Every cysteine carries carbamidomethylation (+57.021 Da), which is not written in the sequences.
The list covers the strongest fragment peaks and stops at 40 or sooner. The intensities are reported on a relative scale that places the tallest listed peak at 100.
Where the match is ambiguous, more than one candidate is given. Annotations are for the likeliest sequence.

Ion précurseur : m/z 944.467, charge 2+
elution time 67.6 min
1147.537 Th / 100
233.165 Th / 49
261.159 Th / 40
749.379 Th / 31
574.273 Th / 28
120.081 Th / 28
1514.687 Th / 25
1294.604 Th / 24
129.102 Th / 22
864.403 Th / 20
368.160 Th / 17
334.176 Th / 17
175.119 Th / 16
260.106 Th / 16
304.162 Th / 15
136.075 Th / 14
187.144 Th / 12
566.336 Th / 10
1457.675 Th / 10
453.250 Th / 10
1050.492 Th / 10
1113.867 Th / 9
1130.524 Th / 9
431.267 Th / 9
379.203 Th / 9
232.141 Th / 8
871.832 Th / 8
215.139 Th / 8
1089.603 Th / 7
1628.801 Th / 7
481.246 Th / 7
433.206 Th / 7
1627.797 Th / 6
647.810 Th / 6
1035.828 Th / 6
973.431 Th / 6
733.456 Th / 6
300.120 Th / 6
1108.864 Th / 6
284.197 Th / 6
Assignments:
ion	m/z
y1	175.12
y2	304.16
y3	433.21
y6	749.38
y7	864.40
y8	1050.49
y9	1147.54
y9 2+	574.27
y10	1294.60
y10 2+	647.81
y11	1457.68
y12	1514.69
y13	1627.80
b2	261.16
b4	431.27
y9-NH3	1130.52
a2	233.17
LLG internal	284.20
LGY internal	334.18
GYF internal	368.16
LGYF internal	481.25
immonium F	120.08
immonium Y	136.08
y13 iso1	1628.80
Proposed peptide: FLLGYFPWDSTKEER
Est. probability: 0.99
Elemental formula: C90H126N20O25; Intensity explained: 77%; Cleavages seen: 11 of 14; From protein: TBC1 domain family member 15 (TBC1D15, Q8TC07); Protein positions: 358-372; Taxon: Homo sapiens; Observed mass: 1886.919 Da; Residues whose order the peaks leave open: F1-L2, S10-K12

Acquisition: Sampled organism(s): Homo sapiens. Conditions of this sample: clinical group: histologically normal; time: fetal; material: ovary; extract: basic reversed-phase peptide fractionation; method: basic reversed-phase fractionation, LTQ Orbitrap Elite; fraction: 04. The peptides result from digestion with trypsin. Fragmented using HCD.